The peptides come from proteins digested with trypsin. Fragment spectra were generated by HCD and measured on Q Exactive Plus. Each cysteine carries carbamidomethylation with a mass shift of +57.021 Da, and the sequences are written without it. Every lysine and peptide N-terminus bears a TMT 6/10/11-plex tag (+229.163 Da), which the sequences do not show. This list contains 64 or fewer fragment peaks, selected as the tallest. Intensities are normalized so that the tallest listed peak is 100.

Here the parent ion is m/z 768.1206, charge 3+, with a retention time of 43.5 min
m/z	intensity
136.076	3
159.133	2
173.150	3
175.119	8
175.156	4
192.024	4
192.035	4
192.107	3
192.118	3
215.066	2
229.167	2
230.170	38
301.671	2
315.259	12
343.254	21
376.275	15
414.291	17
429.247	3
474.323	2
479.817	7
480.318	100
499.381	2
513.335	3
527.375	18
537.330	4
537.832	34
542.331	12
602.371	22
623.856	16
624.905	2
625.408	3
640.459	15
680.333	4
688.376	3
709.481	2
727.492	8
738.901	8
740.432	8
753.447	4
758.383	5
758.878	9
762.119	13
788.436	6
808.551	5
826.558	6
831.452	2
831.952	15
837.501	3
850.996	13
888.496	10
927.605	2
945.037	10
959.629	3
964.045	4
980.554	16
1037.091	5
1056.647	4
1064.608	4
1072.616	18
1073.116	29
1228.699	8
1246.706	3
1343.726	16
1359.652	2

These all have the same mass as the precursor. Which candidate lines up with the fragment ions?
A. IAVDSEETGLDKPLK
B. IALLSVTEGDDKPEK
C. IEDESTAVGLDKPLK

B, which is IALLSVTEGDDKPEK.

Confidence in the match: 0.99
Annotated peaks:
480.318 y4^2
230.170 cleaved tag
537.832 y5^2
602.371 y3
343.254 b1
527.375 b3
414.291 b2
980.554 y14^2
1343.726 b11
623.856 y7^2
831.952 y11^2
640.459 b4
376.275 y1
762.119 precursor-H2O^3
850.996 b12^2
315.259 a1
888.496 y12^2
945.037 y13^2
738.901 y9^2
1228.699 b10
727.492 b5
788.436 y10^2
826.558 b6
808.551 b6-H2O
1056.647 b8
964.045 b14^2
959.629 y4
688.376 y8^2
1246.706 y7
709.481 b5-H2O
499.381 a3
927.605 b7